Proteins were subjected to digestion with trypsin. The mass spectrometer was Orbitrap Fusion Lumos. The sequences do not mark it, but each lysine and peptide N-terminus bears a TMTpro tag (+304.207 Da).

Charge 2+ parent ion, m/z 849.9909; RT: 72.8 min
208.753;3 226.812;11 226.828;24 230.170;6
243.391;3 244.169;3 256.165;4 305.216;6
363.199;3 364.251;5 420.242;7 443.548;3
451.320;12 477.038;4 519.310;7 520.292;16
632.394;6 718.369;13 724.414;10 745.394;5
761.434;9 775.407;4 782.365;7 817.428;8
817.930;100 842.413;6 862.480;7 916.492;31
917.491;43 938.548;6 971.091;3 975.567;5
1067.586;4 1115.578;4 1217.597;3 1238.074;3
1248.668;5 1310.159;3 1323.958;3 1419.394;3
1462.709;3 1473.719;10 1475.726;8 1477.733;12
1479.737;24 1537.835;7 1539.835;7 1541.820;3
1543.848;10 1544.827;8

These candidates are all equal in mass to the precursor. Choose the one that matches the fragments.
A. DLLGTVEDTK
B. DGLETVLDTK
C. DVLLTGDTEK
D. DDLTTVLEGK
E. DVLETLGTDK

E

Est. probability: 0.99
Marked peaks:
305.22,intact tag
420.24,b1
451.32,y1
519.31,b2
632.39,b3
724.41,y4
761.43,b4
862.48,b5
938.55,y6
975.57,b6
1067.59,y7
1248.67,b9